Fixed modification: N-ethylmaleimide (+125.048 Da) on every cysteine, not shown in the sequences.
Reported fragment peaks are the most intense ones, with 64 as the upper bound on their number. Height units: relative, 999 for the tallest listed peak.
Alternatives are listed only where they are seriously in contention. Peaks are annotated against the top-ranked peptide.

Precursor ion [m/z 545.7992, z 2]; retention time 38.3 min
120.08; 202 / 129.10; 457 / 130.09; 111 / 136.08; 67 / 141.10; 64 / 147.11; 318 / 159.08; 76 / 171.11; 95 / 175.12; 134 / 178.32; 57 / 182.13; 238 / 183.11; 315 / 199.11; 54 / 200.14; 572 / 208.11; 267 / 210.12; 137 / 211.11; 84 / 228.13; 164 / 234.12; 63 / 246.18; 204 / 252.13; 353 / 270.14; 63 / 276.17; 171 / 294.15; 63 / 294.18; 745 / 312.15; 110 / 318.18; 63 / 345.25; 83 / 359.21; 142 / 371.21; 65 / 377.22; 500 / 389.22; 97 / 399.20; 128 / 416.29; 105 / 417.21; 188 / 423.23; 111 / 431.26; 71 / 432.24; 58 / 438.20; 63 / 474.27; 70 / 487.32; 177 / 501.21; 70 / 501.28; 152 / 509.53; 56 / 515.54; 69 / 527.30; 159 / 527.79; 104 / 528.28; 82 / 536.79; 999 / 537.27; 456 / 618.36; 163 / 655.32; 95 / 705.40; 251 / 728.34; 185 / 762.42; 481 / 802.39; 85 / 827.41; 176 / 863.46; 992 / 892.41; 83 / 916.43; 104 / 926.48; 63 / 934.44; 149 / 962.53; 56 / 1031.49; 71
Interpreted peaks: 536.79 (parent-H2O 2+); 863.46 (y9); 200.14 (a2); 762.42 (y8); 129.10 (y1-H2O); 147.11 (y1); 705.40 (y7); 246.18 (y2); 728.34 (b8-H2O); 487.32 (y5); 827.41 (b9-H2O); 228.13 (b2); 618.36 (y6); 210.12 (b2-H2O); 130.09 (y1-NH3); 423.23 (y9-H2O 2+); 312.15 (b3-NH3); 416.29 (y4); 171.11 (int(AV)); 211.11 (b2-NH3); 345.25 (y3); 159.08 (int(TG)); 926.48 (b10-H2O); 432.24 (y9 2+); 962.53 (y10)
Candidates, best first: {"QVTGSMAAVVK": 0.99}
PTMs: none
Molecular formula: C46H83N13O15S
Mass error: -1.3 ppm
Matched intensity: 51%
Bonds covered: 10 of 10
Observed mass: 1089.584 Da

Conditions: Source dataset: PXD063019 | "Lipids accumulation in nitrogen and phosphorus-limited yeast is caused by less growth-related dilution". Species listed for the study: Yarrowia lipolytica and Rhodotorula toruloides. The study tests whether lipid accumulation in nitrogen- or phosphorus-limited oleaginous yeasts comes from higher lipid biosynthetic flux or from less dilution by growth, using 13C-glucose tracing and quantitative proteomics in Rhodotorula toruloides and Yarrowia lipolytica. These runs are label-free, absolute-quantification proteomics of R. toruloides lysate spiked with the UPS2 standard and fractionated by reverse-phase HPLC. The peptides come from proteins digested with trypsin. Fragmented by HCD.